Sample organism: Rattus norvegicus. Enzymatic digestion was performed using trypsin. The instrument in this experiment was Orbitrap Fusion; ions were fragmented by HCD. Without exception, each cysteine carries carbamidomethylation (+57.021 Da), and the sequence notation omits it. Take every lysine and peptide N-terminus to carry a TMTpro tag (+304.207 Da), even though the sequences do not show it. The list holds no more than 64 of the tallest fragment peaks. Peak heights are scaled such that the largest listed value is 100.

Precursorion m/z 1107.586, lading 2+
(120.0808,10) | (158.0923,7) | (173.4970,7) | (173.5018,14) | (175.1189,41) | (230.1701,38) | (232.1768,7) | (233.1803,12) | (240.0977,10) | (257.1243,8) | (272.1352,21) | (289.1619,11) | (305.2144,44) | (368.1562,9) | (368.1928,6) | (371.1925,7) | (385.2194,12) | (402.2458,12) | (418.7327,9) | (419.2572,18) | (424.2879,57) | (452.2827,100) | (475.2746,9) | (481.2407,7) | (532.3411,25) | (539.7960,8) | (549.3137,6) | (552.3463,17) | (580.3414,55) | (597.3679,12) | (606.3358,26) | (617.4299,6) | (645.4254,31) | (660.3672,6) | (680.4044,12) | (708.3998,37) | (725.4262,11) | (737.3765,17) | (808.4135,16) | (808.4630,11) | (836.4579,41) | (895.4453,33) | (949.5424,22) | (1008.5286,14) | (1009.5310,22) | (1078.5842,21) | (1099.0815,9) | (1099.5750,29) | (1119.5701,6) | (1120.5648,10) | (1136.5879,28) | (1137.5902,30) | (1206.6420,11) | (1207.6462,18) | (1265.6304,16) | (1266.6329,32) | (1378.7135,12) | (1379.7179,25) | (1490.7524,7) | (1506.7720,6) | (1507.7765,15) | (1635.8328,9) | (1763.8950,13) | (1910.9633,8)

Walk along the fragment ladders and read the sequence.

Since the precursor at m/z 1107.586 has charge 2+, its neutral mass is 2213.157 Da.

The y ladder begins at 19.018 (water plus a proton) and is read from the C-terminus:
y1 175.1189: +156.1011 = R
y2 289.1619: +114.0430 = N
y3 402.2458: +113.0839 = L/I
y4 549.3137: +147.0679 = F
y5 606.3358: +57.0221 = G
y6 737.3765: +131.0407 = M
y7 808.4135: +71.0370 = A
y8 895.4453: +87.0318 = S
y9 1008.5286: +113.0833 = L/I
y10 1136.5879: +128.0593 = Q
y11 1265.6304: +129.0425 = E
y12 1378.7135: +113.0831 = L/I
y13 1506.7720: +128.0585 = Q
Subtract the last y ion from the whole peptide (MH+): 707.39 = a gap that this step does not resolve

The b series is read from the N-terminus and starts from a proton (1.007):
b1 452.2827: +451.2754 = F with the terminal +304.21
b2 580.3414: +128.0587 = Q
b3 708.3998: +128.0584 = Q
b4 836.4579: +128.0581 = Q
b5 949.5424: +113.0845 = L/I
b6 1078.5842: +129.0418 = E
b7 1206.6420: +128.0578 = Q

Sequence matched: FQQQLEQLSAMGFLNR (theoretical mass 2213.159 Da). Caveat: nothing in these steps tells L from I.

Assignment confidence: firm, 99%
What each peak is:
b1: 452.2827
a1: 424.2879
b2: 580.3414
intact tag: 305.2144
b4: 836.4579
y1: 175.1189
b3: 708.3998
y8: 895.4453
y10 isotope: 1137.5902
y10: 1136.5879
y5: 606.3358
b5: 949.5424
y2-17: 272.1352
b6: 1078.5842
y6: 737.3765
a2: 552.3463
y7: 808.4135
y11: 1265.6304
y9: 1008.5286
y12: 1378.7135
a3: 680.4044
y3-17: 385.2194
y3: 402.2458
a4: 808.4630
b7: 1206.6420
y2: 289.1619
immonium F: 120.0808
parent-17^2+: 1099.0815
int. QQ: 257.1243
int. QLE: 371.1925
y1-17: 158.0923
y13: 1506.7720
y4: 549.3137
y10-17: 1119.5701